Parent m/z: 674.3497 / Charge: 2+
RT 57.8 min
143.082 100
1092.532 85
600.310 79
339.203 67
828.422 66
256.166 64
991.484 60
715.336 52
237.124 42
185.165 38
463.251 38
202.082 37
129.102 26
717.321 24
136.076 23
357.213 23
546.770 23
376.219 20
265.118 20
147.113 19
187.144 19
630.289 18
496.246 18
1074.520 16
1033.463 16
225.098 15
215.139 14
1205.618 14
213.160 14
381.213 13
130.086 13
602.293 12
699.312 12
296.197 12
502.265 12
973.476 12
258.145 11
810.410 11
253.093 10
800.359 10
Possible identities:
* [Carbamyl]-VITYLDHSTQK (almost certain)
Molecular formula: C59H94N16O20; Monoisotopic mass: 1346.6830 Da; Precursor mass error: +1.3 ppm; Intensity explained: 82%; Protein: Cullin-4A (CUL4A, Q13619); Residues: 274-284; Taxon: Homo sapiens
Labelled peaks:
  129.102 y1-H2O
  130.086 y1-NH3
  136.076 Y immonium
  143.082 b1
  147.113 y1
  187.144 IT-CO internal
  215.139 IT internal
  225.098 HS internal
  237.124 TY-CO internal
  253.093 DH internal
  256.166 b2
  258.145 y2-NH3
  265.118 TY internal
  339.203 b3-H2O
  357.213 b3
  376.219 y3
  463.251 y4
  496.246 y8++
  502.265 b4-H2O
  546.770 y9++
  600.310 y5
  715.336 y6
  810.410 y7-H2O
  828.422 y7
  973.476 y8-H2O
  991.484 y8
  1074.520 y9-H2O
  1092.532 y9
  1205.618 y10

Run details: Taxon: Homo sapiens. Protease for the digest: trypsin. Acquired with HCD fragmentation.